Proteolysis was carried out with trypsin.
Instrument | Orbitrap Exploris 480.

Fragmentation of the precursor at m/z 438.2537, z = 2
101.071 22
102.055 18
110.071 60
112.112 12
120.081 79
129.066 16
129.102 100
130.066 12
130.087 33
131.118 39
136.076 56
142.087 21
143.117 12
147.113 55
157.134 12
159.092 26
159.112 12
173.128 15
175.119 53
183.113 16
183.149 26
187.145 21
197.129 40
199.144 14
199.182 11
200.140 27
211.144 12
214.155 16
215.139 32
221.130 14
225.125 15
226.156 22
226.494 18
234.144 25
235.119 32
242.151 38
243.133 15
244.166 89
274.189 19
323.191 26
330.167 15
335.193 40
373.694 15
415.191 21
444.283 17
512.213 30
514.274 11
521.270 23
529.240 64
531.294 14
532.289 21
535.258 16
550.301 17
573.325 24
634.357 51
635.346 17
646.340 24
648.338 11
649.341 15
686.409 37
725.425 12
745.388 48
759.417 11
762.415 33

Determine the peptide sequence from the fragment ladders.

The precursor appears at m/z 438.2537 with charge 2+; its neutral mass is 874.493 Da.

y ions read from the C-terminal end; the starting point is water plus a proton (19.018):
y1 147.113: +128.095 = K
y2 234.144: +87.031 = S
y3 335.193: +101.049 = T
y4 521.270: +186.077 = W
y5 634.357: +113.087 = L/I
y6 762.415: +128.058 = Q
From: last y ion; to: whole peptide (MH+); difference: 113.09 = L/I

With a calculated mass of 874.491 Da, IQLWTSK is the matched peptide. The masses do not tell L from I, so that choice is not read from the ladders.

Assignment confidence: 99%
What each peak is:
  129.102 y1-H2O
  147.113 y1
  634.357 y5
  745.388 y6-NH3
  335.193 y3
  242.151 b2
  762.415 y6
  130.087 y1-NH3
  159.092 immonium W
  234.144 y2
  521.270 y4
  101.071 immonium Q
  214.155 a2
  225.125 b2-NH3